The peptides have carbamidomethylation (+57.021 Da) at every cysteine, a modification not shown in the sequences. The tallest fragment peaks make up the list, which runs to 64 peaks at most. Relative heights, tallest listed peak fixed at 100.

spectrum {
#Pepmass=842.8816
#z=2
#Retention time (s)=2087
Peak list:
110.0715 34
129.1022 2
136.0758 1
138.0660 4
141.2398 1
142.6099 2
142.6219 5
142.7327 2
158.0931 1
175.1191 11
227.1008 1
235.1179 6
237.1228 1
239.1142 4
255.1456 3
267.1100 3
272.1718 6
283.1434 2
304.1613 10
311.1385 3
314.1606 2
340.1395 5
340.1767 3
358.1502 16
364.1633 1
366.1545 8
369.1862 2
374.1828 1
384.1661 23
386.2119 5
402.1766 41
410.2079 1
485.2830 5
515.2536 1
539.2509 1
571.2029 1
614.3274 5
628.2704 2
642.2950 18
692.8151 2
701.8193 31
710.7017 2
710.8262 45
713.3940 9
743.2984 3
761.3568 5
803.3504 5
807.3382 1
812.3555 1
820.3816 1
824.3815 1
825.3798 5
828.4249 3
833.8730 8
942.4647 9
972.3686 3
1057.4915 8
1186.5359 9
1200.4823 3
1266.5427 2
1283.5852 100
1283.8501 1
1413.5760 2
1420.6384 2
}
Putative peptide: YTHPEDNDVEVNPR
Match confidence: near certain
Could also be: none found
Molecular formula: C71H105N21O27; Calculated mass: 1683.7489 Da; Share of listed intensity explained: 81%; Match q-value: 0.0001; Order not fixed by the main ion series: none
Explained peaks: 110.0715: imm. H, 136.0758: imm. Y, 158.0931: y1-NH3, 175.1191: y1, 227.1008: internal PE, 235.1179: internal HP, 237.1228: a2, 239.1142: internal TH, 255.1456: y2-NH3, 272.1718: y2, 364.1633: internal HPE, 369.1862: y3-NH3, 374.1828: a3, 384.1661: b3-H2O, 386.2119: y3, 402.1766: b3, 485.2830: y4, 571.2029: internal PEDND, 614.3274: y5, 628.2704: b5, 642.2950: y11²⁺, 701.8193: y12-H2O²⁺, 710.8262: y12²⁺, 713.3940: y6, 743.2984: b6, 761.3568: y13²⁺, 828.4249: y7, 833.8730: precursor-H2O²⁺, 942.4647: y8, 972.3686: b8, 1057.4915: y9, 1186.5359: y10, 1200.4823: b10, 1283.5852: y11, 1420.6384: y12

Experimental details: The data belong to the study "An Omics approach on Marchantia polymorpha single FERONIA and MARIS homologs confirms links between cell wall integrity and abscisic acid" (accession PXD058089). Taxon: Marchantia polymorpha. Conditions of this sample: run type: fraction series; material: thallus with rhizoids; pooled conditions: Tak-1, Tak-2, Mpfer-1, Mpmri-1; extract: strong cation exchange fractionation; fraction: SCX fraction 7. Digestion: trypsin. Mass spectrometer: Q Exactive Plus. Fragmentation method: HCD.